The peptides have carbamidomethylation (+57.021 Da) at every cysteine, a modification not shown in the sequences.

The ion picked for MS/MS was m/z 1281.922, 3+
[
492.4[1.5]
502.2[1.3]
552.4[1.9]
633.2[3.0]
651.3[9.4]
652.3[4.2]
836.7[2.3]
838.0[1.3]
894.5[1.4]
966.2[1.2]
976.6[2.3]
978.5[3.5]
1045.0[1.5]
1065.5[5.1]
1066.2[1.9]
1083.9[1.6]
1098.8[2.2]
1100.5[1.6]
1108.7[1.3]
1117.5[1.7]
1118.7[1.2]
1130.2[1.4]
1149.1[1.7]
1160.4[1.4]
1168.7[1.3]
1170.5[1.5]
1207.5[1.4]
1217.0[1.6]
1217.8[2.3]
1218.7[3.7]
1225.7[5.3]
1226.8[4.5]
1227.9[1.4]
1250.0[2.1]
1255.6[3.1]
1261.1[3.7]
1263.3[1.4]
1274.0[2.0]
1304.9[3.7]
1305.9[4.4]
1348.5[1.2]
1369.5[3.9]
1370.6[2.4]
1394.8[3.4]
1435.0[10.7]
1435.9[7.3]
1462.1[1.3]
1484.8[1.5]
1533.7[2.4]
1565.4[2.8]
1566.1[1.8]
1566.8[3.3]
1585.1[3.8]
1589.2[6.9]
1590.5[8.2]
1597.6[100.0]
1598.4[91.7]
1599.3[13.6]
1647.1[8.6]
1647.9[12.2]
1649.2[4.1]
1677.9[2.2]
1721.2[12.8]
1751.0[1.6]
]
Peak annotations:
  1217.8 y11
  836.7 y15++
  1225.7 y22++
  1261.1 y23++
  1369.5 y25++
  1435.0 y26++
  1597.6 y29++
  1647.1 y30++
  651.3 b6
  976.6 b9
  1394.8 b13
  1250.0 b23++
  633.2 b6-H2O
  652.3 b6 iso1
Rank 1: SGEMFVPEVMESADTMNEGMQVVKPLITDADM[Oxidation]PTK
Posterior probability: 0.85
Modifications: oxidation on M32
Chemical formula: C162H263N39O58S5
Share of listed intensity explained: 40%
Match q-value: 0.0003
Neutral mass: 3842.744 Da

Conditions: The sample was taken from Eubacterium limosum. Sample conditions: strain: ATCC 8486; genome: CP019962.1; material: cells; treatment: gamma-butyrobetaine as growth substrate; dose: 50 mM; medium: defined anaerobic low salt medium. Protein digestion was performed with trypsin. Spectra from Orbitrap Fusion. Fragment tolerance: 0.5 m/z.